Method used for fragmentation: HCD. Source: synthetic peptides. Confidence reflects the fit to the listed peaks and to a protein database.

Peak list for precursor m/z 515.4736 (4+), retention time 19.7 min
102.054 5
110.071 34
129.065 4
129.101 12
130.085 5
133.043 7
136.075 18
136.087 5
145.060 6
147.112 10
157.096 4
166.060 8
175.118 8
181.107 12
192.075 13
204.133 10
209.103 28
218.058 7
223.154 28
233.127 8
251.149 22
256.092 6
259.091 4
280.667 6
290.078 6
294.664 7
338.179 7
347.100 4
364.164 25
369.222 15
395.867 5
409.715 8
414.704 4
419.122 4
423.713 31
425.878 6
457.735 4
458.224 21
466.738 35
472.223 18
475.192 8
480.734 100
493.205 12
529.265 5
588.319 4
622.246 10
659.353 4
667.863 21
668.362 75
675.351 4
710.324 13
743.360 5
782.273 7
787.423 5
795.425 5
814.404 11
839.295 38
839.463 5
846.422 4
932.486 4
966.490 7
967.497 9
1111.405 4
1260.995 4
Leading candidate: HIISHSGNNPYGC[+57.0215]EEC[+57.0215]GK
Estimated confidence: 0.99
Modified residues: carbamidomethylation on C13 and carbamidomethylation on C16
Chemical formula: C84H127N27O30S2
Calculated mass: 2057.8684 Da
Precursor error: -1.5 ppm
Explained intensity: 56%
Cleavages seen: 13 of 17
Precursor neutral mass: 2057.865 Da
Order taken from the database: H1-I2, I3-H5, G7-N8
Annotation: 102.054 -> imm(E), 110.071 -> imm(H), 129.101 -> y1-H2O, 130.085 -> y1-NH3, 133.043 -> imm(C(cam)), 136.075 -> imm(Y), 145.060 -> internal SG, 147.112 -> y1, 204.133 -> y2, 218.058 -> internal GC[+57.0215], 223.154 -> a2, 251.149 -> b2, 259.091 -> internal EE, 290.078 -> internal C[+57.0215]E, 294.664 -> b5^2, 338.179 -> b6^2, 347.100 -> internal GC[+57.0215]E, 364.164 -> y3, 414.704 -> b8-H2O^2, 419.122 -> internal C[+57.0215]EE, 423.713 -> b8^2, 472.223 -> b9-NH3^2, 475.192 -> y4-H2O, 480.734 -> b9^2, 493.205 -> y4, 529.265 -> b10^2, 588.319 -> b5, 622.246 -> y5, 675.351 -> b6, 782.273 -> y6, 839.295 -> y7, 846.422 -> b8